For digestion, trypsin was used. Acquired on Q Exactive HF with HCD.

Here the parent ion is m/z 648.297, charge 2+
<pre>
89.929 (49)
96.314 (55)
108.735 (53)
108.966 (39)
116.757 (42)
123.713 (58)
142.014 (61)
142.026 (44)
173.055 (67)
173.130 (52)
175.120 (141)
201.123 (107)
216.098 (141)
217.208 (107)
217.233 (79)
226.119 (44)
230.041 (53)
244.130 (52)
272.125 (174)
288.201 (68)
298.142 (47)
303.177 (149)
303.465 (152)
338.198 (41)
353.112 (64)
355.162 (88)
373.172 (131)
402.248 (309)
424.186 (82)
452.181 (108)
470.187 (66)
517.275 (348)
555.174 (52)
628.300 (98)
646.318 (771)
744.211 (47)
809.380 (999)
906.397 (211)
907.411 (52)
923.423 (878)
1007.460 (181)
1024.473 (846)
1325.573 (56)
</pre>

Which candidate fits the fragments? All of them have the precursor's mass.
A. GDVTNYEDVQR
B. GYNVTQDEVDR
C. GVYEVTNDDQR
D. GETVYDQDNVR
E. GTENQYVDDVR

Result: A, GDVTNYEDVQR. b and y ions matched: 11 for A, 1 for B, 2 for C, 1 for D and 1 for E.

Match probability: 0.99
Peak labels: b2 = 173.055, int(VT-CO) = 173.130, y1 = 175.120, int(VT) = 201.123, int(TN) = 216.098, a3 = 244.130, b3 = 272.125, y2 = 303.177, b4-H2O = 355.162, b4 = 373.172, y3 = 402.248, b5-NH3 = 470.187, y4 = 517.275, y5 = 646.318, y6 = 809.380, y7-NH3 = 906.397, y7 = 923.423, y8 = 1024.473